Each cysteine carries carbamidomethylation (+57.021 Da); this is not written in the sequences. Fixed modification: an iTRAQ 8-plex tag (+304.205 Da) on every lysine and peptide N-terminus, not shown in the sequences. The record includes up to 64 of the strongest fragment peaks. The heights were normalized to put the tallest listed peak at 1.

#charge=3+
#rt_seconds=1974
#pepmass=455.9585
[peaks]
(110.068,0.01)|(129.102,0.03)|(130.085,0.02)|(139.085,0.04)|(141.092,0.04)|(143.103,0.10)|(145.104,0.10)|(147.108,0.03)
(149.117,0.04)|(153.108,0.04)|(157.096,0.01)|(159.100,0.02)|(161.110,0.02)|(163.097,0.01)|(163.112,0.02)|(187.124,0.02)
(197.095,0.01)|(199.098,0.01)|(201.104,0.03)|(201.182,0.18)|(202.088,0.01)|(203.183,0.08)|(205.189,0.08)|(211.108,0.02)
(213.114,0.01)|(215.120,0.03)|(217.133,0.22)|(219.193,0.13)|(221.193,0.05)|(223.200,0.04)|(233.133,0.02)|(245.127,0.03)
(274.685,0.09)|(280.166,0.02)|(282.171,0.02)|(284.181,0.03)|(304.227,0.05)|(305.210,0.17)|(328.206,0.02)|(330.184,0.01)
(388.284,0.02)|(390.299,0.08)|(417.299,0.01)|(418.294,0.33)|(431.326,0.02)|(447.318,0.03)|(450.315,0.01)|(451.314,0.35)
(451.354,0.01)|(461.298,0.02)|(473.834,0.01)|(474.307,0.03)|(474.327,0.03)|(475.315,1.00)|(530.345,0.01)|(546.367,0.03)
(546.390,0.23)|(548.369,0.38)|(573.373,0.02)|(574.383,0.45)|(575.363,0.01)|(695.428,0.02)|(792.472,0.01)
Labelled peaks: {"129.102": "int. GV-CO", "157.096": "int. GV", "217.133": "int. PF-CO", "245.127": "int. PF", "274.685": "y2++", "305.210": "whole tag", "390.299": "a1", "418.294": "b1", "447.318": "a2", "451.314": "y1", "475.315": "b2", "546.390": "a3", "548.369": "y2", "574.383": "b3", "695.428": "y3"}
Match: IGVPFPK, probability 98%
Calculated monoisotopic mass: 1364.8641 Da | Share of listed intensity explained: 68% | Backbone bonds with an ion: 6 of 6 | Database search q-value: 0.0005 | Protein match: MOB kinase activator 1B (MOB1B, A0ABI7X7R4) | Observed mass: 1364.854 Da | Order not fixed by the main ion series: none

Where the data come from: This one is from Felis catus. Sample conditions: time: 7 days post-infection. The protein sample was treated with trypsin for digestion. Tandem mass spectra were obtained on TripleTOF 5600.